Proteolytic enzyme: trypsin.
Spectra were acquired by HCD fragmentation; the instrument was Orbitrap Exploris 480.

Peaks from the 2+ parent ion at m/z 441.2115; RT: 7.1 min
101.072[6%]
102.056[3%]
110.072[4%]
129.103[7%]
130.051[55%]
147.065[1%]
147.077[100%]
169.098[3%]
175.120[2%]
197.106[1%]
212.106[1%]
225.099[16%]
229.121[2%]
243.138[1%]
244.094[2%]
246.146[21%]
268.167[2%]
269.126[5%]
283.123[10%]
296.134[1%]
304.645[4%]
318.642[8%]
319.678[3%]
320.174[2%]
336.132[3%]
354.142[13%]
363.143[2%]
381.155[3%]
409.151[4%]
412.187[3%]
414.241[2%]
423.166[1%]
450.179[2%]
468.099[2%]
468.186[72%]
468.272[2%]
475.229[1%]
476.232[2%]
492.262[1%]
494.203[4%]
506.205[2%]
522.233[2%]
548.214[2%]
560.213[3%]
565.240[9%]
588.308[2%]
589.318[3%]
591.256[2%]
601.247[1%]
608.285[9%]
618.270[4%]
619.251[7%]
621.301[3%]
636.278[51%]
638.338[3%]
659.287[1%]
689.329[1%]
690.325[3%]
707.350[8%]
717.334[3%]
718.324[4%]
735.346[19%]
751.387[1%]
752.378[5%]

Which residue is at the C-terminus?
Glutamine (Q).

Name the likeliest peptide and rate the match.
SHENPAVQ (very strong, 99%)

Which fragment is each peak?
101.07 -> immonium Q; 102.06 -> immonium E; 110.07 -> immonium H; 130.05 -> y1-NH3+; 147.08 -> y1+; 169.10 -> internal PA; 197.11 -> a2+; 212.11 -> internal NP; 225.10 -> b2+; 229.12 -> y2-NH3+; 244.09 -> internal EN; 246.15 -> y2+; 268.17 -> internal PAV; 283.12 -> b5++; 318.64 -> b6++; 336.13 -> b3-H2O+; 354.14 -> b3+; 363.14 -> internal HEN-H2O; 381.16 -> internal HEN; 412.19 -> internal ENPA; 414.24 -> y4+; 450.18 -> b4-H2O+; 468.19 -> b4+; 548.21 -> b5-NH3+; 565.24 -> b5+; 608.29 -> a6+; 618.27 -> b6-H2O+; 619.25 -> b6-NH3+; 636.28 -> b6+; 707.35 -> a7+; 717.33 -> b7-H2O+; 718.32 -> b7-NH3+; 735.35 -> b7+

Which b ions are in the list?
b2, b3, b4, b5, b6 and b7.

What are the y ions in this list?
y1, y2 and y4.